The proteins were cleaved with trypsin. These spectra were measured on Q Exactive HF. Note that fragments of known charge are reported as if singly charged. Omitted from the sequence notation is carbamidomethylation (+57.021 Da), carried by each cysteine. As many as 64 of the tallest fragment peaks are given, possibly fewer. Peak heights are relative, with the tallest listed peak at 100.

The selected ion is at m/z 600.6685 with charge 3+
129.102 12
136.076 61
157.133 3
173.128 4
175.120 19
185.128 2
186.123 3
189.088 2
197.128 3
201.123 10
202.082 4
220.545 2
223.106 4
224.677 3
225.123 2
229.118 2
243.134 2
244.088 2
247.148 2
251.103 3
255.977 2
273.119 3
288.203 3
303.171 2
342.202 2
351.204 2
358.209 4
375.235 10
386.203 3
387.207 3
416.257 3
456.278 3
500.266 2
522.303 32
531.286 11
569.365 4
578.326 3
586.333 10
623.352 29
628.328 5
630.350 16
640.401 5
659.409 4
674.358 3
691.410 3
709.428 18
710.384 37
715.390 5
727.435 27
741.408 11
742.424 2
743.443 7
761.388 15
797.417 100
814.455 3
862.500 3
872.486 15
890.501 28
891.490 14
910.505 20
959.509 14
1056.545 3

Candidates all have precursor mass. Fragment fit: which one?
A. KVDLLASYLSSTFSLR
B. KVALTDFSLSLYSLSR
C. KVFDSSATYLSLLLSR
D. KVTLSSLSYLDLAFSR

A fits best.

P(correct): 99%
Annotated peaks: 136.076 (Y immonium), 157.133 (LA-CO internal), 173.128 (LS-CO internal), 175.120 (y1), 185.128 (LA internal), 189.088 (ST internal), 201.123 (LS internal), 223.106 (SY-CO internal), 229.118 (DL internal), 251.103 (SY internal), 288.203 (y2), 303.171 (y5-H2O(2+)), 342.202 (DLL internal), 358.209 (y3-NH3), 375.235 (y3), 456.278 (b4), 522.303 (y4), 569.365 (b5), 623.352 (y5), 640.401 (b6), 709.428 (b7-H2O), 710.384 (y6), 727.435 (b7), 797.417 (y7), 862.500 (a8), 872.486 (b8-H2O), 890.501 (b8), 910.505 (y8), 1056.545 (y9-NH3)